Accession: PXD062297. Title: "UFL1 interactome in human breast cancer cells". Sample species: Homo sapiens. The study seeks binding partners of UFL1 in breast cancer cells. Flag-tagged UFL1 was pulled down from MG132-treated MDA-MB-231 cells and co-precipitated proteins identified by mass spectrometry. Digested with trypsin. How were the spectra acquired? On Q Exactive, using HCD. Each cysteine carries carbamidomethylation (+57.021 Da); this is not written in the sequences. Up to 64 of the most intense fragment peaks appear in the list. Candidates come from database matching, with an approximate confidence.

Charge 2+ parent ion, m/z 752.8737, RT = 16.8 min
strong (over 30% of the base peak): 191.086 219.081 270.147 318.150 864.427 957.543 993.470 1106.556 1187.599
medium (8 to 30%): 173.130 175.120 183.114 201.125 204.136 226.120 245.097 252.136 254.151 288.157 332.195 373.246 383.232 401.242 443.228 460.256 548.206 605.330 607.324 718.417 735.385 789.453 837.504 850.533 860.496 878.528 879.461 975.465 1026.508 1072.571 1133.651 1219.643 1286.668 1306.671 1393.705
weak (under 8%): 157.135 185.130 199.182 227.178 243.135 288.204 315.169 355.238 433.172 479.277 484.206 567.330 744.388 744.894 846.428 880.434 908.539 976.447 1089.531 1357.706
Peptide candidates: {"M[+15.9949]AVDDPAAITSEIR": 0.99}
PTMs: oxidation on M1
Monoisotopic mass: 1503.7239 Da
Explained intensity: 39%
Backbone bonds with an ion: 11 of 13
Precursor neutral mass: 1503.733 Da
Order not shown by the fragments: T10-E12
Explained peaks: 175.120 y_1, 191.086 a_2, 219.081 b_2, 254.151 b_3-CH4SO, 288.204 y_2, 318.150 b_3, 479.277 y_9(2+), 484.206 b_5-CH4SO, 548.206 b_5, 605.330 y_5, 718.417 y_6, 789.453 y_7, 860.496 y_8, 957.543 y_9, 1072.571 y_10, 1187.599 y_11, 1286.668 y_12, 1357.706 y_13